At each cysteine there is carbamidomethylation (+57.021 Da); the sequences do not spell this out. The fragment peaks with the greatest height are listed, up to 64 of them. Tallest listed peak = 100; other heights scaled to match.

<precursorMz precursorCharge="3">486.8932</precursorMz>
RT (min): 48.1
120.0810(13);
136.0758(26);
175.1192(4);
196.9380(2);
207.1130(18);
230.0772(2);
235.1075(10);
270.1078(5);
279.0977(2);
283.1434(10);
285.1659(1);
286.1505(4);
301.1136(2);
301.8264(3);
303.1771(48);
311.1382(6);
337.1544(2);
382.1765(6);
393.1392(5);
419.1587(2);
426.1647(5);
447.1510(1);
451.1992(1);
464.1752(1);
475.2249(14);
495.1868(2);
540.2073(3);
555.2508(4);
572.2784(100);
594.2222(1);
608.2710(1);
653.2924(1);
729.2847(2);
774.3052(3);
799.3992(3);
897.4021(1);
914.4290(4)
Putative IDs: {"AYFYDNLPGDQR": "very strong, 99%"}
Chemical formula: C66H91N17O21
Precursor mass error: +0.2 ppm
Bonds covered: 9 of 11
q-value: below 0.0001
Protein match: Acireductone dioxygenase (ADI1, A0A8S8ZF69)
Protein positions: 3-14
Species: Sordaria macrospora
Order not fixed by the main ion series: A1-Y2, G9-D10
Identified fragments: 120.0810 imm F | 136.0758 imm Y | 175.1192 y1 | 207.1130 a2 | 230.0772 internal DN | 235.1075 b2 | 270.1078 internal PGD | 279.0977 internal YD | 283.1434 internal YF-CO | 285.1659 y2-H2O | 286.1505 y2-NH3 | 301.1136 internal GDQ | 303.1771 y2 | 311.1382 internal YF | 382.1765 b3 | 393.1392 internal YDN | 426.1647 internal FYD | 475.2249 y4 | 540.2073 internal FYDN | 555.2508 y5-NH3 | 572.2784 y5 | 774.3052 b6 | 799.3992 y7 | 897.4021 y8-NH3 | 914.4290 y8

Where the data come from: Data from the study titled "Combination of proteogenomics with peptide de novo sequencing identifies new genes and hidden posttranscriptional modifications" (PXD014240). Source species: Sordaria macrospora. Cleavage enzyme: trypsin.